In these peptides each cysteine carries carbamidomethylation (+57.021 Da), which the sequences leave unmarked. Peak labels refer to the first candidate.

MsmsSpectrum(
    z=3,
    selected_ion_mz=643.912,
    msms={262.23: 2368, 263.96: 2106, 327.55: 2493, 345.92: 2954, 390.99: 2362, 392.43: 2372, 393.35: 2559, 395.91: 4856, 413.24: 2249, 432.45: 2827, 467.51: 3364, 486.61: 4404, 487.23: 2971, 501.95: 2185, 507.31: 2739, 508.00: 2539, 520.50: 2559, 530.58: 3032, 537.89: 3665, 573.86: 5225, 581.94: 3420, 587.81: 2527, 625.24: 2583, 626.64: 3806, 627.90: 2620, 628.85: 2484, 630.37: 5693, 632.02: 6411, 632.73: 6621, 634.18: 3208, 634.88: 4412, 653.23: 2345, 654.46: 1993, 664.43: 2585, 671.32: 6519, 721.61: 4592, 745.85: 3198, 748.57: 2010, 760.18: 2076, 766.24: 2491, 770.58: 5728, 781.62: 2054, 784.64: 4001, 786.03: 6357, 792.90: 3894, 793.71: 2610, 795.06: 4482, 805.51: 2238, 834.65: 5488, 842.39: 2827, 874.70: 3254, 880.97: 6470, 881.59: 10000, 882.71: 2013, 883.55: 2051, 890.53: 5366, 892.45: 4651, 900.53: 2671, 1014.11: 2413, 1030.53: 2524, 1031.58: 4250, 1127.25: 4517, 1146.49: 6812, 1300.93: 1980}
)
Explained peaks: 262.23 -> y2, 520.50 -> y4, 634.18 -> y5, 1031.58 -> y8, 1146.49 -> y9, 573.86 -> y9++, 630.37 -> y10++, 795.06 -> y13++, 413.24 -> b5, 671.32 -> b7, 784.64 -> b8, 770.58 -> b14++, 892.45 -> b16++, 467.51 -> y8-H3PO4++, 781.62 -> y14-H3PO4++, 721.61 -> b14-H3PO4++, 883.55 -> b16-H2O++, 786.03 -> b15-H3PO4++ or y13-H2O++
Rank 1: QAAAAEELDDS(ph)DNEEDK
How sure: 99%
Also possible: none close
Matched intensity: 33%; Cleavages seen: 10 of 16; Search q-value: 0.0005; Precursor neutral mass: 1928.714 Da

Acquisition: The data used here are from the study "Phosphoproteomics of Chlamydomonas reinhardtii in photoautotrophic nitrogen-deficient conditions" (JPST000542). Sample conditions: organism: Chlamydomonas reinhardtii; material: cells; genotype: tar1-1 mutant; medium: photoautotrophic, nitrogen-deficient, air with 5% CO2. Digest: trypsin. What were the spectra measured on? LTQ Orbitrap. Fragment m/z values are accurate only to about 0.5.